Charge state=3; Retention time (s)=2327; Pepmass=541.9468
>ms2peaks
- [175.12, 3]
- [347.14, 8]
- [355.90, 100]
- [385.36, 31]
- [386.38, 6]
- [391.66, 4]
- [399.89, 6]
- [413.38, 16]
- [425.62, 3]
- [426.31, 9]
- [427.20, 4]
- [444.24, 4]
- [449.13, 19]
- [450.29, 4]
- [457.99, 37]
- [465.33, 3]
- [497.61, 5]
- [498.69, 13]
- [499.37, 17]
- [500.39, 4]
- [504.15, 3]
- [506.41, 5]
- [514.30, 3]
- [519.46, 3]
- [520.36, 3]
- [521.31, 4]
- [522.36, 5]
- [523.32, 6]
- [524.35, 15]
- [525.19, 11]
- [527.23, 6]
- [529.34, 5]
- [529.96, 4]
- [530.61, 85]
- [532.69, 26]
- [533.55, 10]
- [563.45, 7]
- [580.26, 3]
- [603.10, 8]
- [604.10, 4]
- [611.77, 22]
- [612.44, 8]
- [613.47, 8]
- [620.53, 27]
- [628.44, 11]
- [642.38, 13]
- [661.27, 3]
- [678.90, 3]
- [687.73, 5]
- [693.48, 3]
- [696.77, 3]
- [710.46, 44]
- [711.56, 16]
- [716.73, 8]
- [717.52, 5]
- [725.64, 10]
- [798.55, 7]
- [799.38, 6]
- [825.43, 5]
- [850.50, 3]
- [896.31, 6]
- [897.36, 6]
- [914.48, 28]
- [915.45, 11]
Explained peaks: {"175.12": "y1 +R", "385.36": "y3 +PI", "499.37": "y4 +N", "613.47": "y5 +N", "710.46": "y6 +P", "355.90": "y6^2", "825.43": "y7 +D", "413.38": "y7^2", "465.33": "b4", "628.44": "b5 +Y", "914.48": "b8 +GND", "457.99": "b8^2", "506.41": "b9^2 +P", "563.45": "b10^2 +N", "620.53": "b11^2 +N", "725.64": "b13^2 +PI", "693.48": "y6-17", "386.38": "y3 iso1", "500.39": "y4 iso1", "711.56": "y6 iso1", "915.45": "b8 iso1"}
Suggested sequence: LHTLYGNDPNNPIR
Estimated confidence: confident
PTMs: none; Formula: C71H110N22O22; Calculated mass: 1622.8165 Da; Precursor mass error: +1.3 ppm; Share of listed intensity explained: 51%; Backbone bonds with an ion: 8 of 13; Measured neutral mass: 1622.819 Da; Order taken from the database: L1-L4, G6-N7, P12-I13

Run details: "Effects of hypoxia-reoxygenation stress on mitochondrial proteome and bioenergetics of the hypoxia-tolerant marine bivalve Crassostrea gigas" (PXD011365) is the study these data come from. Organism: Magallana gigas. Conditions of this sample: material: gill mitochondria. Digestion: trypsin. Method used for fragmentation: CID. Fragment tolerance: 0.5 m/z.